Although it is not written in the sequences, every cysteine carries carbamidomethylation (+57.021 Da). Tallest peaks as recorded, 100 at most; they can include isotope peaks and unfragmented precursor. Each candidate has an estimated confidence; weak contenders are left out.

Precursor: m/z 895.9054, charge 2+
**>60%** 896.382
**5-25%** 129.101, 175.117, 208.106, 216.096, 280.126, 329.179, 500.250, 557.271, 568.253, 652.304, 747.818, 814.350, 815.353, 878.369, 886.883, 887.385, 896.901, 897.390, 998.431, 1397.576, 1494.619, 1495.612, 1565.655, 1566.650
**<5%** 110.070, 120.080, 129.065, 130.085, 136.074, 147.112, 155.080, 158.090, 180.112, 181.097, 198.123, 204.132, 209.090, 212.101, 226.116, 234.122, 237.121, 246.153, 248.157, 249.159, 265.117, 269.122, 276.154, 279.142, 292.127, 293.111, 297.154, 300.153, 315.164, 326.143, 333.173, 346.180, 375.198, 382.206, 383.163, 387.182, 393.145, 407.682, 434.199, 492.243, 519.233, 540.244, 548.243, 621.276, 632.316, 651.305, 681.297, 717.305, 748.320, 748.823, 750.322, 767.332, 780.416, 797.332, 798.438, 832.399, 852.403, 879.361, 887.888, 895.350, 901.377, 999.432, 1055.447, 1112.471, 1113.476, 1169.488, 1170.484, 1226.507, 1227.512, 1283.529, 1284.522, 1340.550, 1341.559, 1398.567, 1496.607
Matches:
1) QPAPGGGGGGGPSPCGPGGGGR [confident, 99%]
Calculated monoisotopic mass: 1789.7914 Da; Error: +2.7 ppm; Bond coverage: 17 of 21; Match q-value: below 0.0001; Protein: 3'-5' RNA helicase YTHDC2 (YTHDC2, Q9H6S0); Location: 11-32; Species: Homo sapiens; Residues the ladder does not order: Q1-P2, P17-G18
Labelled peaks: y1 at 175.117, y4 at 346.180, y6 at 500.250, y7 at 557.271, y8 at 717.305, y9 at 814.350, y10 at 901.377, y11 at 998.431, y12 at 1055.447, y13 at 1112.471, y14 at 1169.488, y15 at 1226.507, y16 at 1283.529, y17 at 1340.550, y18 at 1397.576, y19 at 1494.619, y19 2+ at 747.818, y20 at 1565.655, b2 at 226.116, b3 at 297.154, y1-NH3 at 158.090, y7-NH3 at 540.244, y9-NH3 at 797.332, y12-H2O 2+ at 519.233, b2-H2O at 208.106, b2-NH3 at 209.090, b3-H2O at 279.142, b3-NH3 at 280.126, b5-NH3 at 434.199, b7-NH3 at 548.243, a2 at 198.123, p-H2O 2+ at 886.883, internal PG at 155.080, internal PGG at 212.101, internal PGGG at 269.122, internal PGGGG at 326.143, internal PGGGGG at 383.163, y19 2+ isotope at 748.320, y19 2+ 2nd isotope at 748.823, y9 isotope at 815.353, p-H2O 2+ isotope at 887.385, p-H2O 2+ 2nd isotope at 887.888, y11 isotope at 999.432, y13 isotope at 1113.476, y14 isotope at 1170.484, y15 isotope at 1227.512, y16 isotope at 1284.522, y17 isotope at 1341.559, y19 isotope at 1495.612, y19 2nd isotope at 1496.607, y20 isotope at 1566.650

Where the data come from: Organism: Homo sapiens. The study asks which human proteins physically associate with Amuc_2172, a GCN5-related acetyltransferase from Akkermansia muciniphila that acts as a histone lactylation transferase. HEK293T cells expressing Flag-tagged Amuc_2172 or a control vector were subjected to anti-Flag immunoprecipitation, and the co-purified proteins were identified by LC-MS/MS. Conditions of this sample: strain: HEK293T; material: cells; genotype: overexpression of Flag-tagged Amuc_2172; treatment: bait: Flag-Amuc_2172; extract: anti-Flag immunoprecipitation. Proteolysis: trypsin. Acquisition: HCD on Orbitrap Fusion Lumos.